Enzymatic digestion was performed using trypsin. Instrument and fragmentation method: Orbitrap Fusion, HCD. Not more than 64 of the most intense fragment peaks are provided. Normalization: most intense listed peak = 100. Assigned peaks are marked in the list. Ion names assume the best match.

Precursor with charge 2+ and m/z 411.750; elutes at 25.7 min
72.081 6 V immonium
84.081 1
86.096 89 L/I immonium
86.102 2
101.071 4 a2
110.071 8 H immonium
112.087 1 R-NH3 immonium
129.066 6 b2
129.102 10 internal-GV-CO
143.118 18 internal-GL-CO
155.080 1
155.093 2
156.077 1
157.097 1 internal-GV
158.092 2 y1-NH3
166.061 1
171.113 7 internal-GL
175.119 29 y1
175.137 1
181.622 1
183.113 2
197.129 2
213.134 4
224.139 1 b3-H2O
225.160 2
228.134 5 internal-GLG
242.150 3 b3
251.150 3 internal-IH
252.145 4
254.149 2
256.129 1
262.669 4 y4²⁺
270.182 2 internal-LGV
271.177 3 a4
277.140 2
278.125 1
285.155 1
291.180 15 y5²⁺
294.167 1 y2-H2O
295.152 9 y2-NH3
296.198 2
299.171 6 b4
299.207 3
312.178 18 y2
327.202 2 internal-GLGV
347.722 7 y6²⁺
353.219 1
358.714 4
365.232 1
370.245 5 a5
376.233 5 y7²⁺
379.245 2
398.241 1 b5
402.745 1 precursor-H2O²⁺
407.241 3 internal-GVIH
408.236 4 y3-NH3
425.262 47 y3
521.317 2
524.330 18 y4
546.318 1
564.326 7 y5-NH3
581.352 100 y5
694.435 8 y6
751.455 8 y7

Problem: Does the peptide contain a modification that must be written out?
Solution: No, there is none to report.

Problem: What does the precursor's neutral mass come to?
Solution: Neutral mass: 821.485 Da; formula: (m/z − 1.00728) × 2.

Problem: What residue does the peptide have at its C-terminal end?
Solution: It is arginine (R).

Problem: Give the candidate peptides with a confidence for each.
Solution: AGLGVIHR, high

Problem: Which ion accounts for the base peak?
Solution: The peak at m/z 581.352 is assigned to y5, which represents the last 5 residues (GVIHR), charge 1+.

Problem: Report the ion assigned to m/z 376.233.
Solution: m/z 376.233 is identified as y7²⁺, representing the last 7 residues (GLGVIHR), charge 2+.

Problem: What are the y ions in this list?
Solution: y1, y2, y3, y4, y5, y6 and y7.

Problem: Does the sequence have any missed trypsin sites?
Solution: It has none.